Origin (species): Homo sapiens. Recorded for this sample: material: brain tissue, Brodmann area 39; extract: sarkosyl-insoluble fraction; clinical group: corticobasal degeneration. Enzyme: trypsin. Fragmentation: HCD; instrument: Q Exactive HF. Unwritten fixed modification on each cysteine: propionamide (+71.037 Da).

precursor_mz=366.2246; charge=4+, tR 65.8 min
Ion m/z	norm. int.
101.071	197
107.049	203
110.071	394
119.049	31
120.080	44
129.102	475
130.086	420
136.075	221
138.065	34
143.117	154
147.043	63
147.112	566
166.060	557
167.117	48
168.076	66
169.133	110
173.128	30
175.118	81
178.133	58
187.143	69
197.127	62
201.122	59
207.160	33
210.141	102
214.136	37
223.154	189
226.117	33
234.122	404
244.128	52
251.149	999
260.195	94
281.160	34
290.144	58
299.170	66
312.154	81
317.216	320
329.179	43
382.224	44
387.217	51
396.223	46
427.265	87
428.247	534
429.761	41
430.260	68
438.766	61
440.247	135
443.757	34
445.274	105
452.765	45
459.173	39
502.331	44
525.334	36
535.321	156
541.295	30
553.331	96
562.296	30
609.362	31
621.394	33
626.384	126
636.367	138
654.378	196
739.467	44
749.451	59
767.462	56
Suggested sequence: IHPVDKLTIQGLK (firm)
PTMs: none
Error: -1.5 ppm
Explained intensity: 60%
Bond coverage: 7 of 12
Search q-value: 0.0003
Neutral mass: 1460.869 Da
Residues whose order the peaks leave open: I1-H2, P3-D5, K6-T8
Annotated peaks:
101.071 immonium Q
110.071 immonium H
129.102 y1-H2O
130.086 y1-NH3
147.112 y1
169.133 internal-PV-CO
197.127 internal-PV
223.154 a2
244.128 internal-DK
251.149 b2
260.195 y2
299.170 internal-IQG
312.154 internal-PVD
317.216 y3
427.265 y4-H2O
428.247 y4-NH3
440.247 internal-PVDK
443.757 b8-H2O++
445.274 y4
452.765 b8++
553.331 internal-PVDKL
562.296 b5
654.378 internal-PVDKLT